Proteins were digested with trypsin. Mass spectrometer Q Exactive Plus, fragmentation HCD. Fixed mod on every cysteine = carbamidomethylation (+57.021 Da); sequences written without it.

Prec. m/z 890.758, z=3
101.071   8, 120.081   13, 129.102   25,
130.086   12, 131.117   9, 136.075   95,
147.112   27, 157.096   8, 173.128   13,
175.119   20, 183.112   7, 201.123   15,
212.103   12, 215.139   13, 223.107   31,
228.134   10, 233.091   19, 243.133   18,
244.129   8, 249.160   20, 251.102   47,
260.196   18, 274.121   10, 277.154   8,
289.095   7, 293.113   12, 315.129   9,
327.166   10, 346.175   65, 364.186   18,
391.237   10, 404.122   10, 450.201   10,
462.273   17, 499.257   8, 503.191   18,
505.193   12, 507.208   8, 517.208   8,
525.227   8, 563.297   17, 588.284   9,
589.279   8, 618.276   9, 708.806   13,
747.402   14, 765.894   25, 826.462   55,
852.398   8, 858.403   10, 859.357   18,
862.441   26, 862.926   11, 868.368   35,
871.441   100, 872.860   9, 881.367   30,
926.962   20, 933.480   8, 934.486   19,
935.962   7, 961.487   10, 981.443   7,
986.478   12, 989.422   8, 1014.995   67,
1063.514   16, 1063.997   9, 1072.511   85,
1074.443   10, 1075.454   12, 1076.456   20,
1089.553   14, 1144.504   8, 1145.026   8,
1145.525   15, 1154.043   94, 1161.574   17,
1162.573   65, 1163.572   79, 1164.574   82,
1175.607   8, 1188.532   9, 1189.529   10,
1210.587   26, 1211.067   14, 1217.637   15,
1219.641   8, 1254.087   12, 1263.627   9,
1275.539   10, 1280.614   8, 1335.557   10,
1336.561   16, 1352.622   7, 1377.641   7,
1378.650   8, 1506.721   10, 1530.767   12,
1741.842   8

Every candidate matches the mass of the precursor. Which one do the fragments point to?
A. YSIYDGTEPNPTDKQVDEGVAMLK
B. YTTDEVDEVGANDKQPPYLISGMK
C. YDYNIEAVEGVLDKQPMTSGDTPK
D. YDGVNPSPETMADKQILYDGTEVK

A, peptide YSIYDGTEPNPTDKQVDEGVAMLK.

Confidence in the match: 99%
Interpreted peaks:
* 101.071 = imm. Q
* 129.102 = y_1-H2O
* 130.086 = y_1-NH3
* 136.075 = imm. Y
* 147.112 = y_1
* 157.096 = int. GV
* 173.128 = int. SI-CO
* 183.112 = int. SI-H2O
* 201.123 = int. SI
* 212.103 = int. PN
* 223.107 = a_2
* 228.134 = int. QV
* 233.091 = b_2-H2O
* 244.129 = int. DK
* 249.160 = int. IY-CO
* 251.102 = b_2
* 260.196 = y_2
* 277.154 = int. IY
* 346.175 = b_3-H2O
* 364.186 = b_3
* 391.237 = y_3
* 462.273 = y_4
* 525.227 = int. PNPTD
* 747.402 = y_7
* 765.894 = y_14++
* 862.441 = y_8
* 862.926 = y_16-NH3++
* 871.441 = y_16++
* 926.962 = y_17-H2O++
* 935.962 = y_17++
* 961.487 = y_9
* 986.478 = y_18++
* 1014.995 = y_19++
* 1063.514 = y_20-H2O++
* 1063.997 = y_20-NH3++
* 1072.511 = y_20++
* 1089.553 = y_10
* 1145.026 = y_21-H2O++
* 1145.525 = y_21-NH3++
* 1154.043 = y_21++
* 1210.587 = y_22++
* 1217.637 = y_11
* 1254.087 = y_23++
* 1530.767 = y_14